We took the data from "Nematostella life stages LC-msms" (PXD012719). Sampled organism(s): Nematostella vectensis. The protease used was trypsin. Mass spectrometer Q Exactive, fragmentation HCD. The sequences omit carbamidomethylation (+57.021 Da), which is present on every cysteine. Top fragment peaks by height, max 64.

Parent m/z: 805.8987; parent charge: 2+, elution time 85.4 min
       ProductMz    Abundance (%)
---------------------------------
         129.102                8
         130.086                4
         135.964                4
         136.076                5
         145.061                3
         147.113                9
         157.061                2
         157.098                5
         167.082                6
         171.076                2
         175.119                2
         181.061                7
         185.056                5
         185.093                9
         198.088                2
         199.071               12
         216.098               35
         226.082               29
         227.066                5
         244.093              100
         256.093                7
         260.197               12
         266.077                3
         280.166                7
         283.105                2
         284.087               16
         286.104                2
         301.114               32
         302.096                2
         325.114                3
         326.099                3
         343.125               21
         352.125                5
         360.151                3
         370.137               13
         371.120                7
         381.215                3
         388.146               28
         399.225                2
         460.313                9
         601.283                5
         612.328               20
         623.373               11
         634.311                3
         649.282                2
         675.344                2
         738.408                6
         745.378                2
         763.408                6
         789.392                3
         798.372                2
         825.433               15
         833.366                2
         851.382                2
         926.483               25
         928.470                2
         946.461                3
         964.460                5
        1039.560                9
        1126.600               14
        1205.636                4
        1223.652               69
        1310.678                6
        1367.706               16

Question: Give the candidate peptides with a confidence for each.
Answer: {"NEGSPSLTSDYSILK": "secure"}

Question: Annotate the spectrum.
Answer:
* 147.11 = y1 +K
* 260.20 = y2 +L
* 460.31 = y4 +SI
* 623.37 = y5 +Y
* 738.41 = y6 +D
* 825.43 = y7 +S
* 926.48 = y8 +T
* 1039.56 = y9 +L
* 1126.60 = y10 +S
* 1223.65 = y11 +P
* 612.33 = y11++
* 1310.68 = y12 +S
* 1367.71 = y13 +G
* 244.09 = b2 +NE
* 301.11 = b3 +G
* 388.15 = b4 +S
* 129.10 = y1-H2O
* 130.09 = y1-NH3
* 1205.64 = y11-H2O
* 675.34 = y13-H2O++
* 226.08 = b2-H2O
* 227.07 = b2-NH3
* 283.11 = b3-H2O
* 284.09 = b3-NH3
* 370.14 = b4-H2O
* 371.12 = b4-NH3
* 216.10 = a2
* 360.15 = a4
* 145.06 = internal-GS
* 157.10 = internal-SP-CO
* 167.08 = internal-SP-H2O
* 185.09 = internal-SP
* 399.23 = internal-PSLT
* 601.28 = internal-PSLTSD
* 136.08 = Y immonium

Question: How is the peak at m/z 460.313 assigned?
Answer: m/z 460.313 is identified as y4, representing the last 4 residues (SILK), charge 1+.

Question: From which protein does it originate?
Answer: Fibrinogen C-terminal domain-containing protein (NEMVEDRAFT_v1g239078, A7RL84), residues 135 to 149.